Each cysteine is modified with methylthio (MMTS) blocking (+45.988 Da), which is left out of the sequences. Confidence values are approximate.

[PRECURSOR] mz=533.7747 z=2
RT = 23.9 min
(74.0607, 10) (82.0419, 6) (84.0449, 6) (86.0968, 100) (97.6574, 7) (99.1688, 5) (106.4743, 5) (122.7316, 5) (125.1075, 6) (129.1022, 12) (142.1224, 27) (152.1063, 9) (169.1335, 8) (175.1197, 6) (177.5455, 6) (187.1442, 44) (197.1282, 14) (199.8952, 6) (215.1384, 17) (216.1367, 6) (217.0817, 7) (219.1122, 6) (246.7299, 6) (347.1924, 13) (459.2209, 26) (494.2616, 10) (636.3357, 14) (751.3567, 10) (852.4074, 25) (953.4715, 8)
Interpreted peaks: 347.1924 = y3 +AEK | 494.2616 = y4 +F | 636.3357 = y6 +AA | 751.3567 = y7 +D | 852.4074 = y8 +T | 953.4715 = y9 +T | 215.1384 = b2 +LT | 129.1022 = y1-H2O | 197.1282 = b2-H2O | 187.1442 = a2 | 217.0817 = internal TD | 219.1122 = internal AF | 74.0607 = T immonium | 84.0449 = E-H2O immonium | 86.0968 = L/I immonium
Peptide: LTTDAAFAEK, 0.99
Formula: C47H75N11O17 | Mass error: +0.6 ppm | Intensity explained: 69% | Bond coverage: 6 of 9 | Protein: pyruvate kinase (LOC103517402, A0A3Q0J9Y8) | Observed mass: 1065.535 Da | Residues the ladder does not order: A8-K10

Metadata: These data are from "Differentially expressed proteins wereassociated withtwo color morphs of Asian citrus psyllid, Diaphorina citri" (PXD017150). The biological material was derived from Diaphorina citri. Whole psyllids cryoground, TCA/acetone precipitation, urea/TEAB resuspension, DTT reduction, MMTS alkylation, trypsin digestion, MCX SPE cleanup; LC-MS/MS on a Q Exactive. The peptides come from proteins digested with trypsin. The data come from Q Exactive.